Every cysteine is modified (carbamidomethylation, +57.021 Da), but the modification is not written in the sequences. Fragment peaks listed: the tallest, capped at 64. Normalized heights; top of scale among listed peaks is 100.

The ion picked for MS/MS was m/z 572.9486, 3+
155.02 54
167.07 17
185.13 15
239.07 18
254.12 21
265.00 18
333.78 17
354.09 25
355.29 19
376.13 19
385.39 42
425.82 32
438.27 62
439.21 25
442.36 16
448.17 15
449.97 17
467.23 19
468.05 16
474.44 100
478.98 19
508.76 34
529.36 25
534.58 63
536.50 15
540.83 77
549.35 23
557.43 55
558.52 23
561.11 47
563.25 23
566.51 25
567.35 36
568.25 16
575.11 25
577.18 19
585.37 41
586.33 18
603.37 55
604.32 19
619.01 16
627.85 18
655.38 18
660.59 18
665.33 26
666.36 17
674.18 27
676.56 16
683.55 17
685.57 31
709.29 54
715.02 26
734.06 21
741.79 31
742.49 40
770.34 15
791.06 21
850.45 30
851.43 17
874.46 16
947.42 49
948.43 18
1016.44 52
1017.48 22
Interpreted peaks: y1 155.02, y2 254.12, y4 442.36, y5 529.36, y8 850.45, y8++ 425.82, y14++ 791.06, b5 603.37, y12-H3PO4++ 627.85, y13-H3PO4++ 685.57, b5-H2O 585.37, b7-H3PO4++ 385.39, b13-H3PO4++ 683.55, y10-H3PO4++ or y9++ 508.76, precursor-H2O+++ 567.35, b5-H2O 13C 586.33, b5 13C 604.32, y8 13C 851.43
Leading candidate: K(+8)IDTHPS(ph)PSHSSTVK(+8) (95%)
Calculated monoisotopic mass: 1715.8215 Da | Error: +1.5 ppm | Precursor neutral mass: 1715.824 Da

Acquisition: The analysed material came from Homo sapiens. Measurements were performed with Orbitrap Fusion as the instrument. Fragment m/z values are accurate only to about 0.5.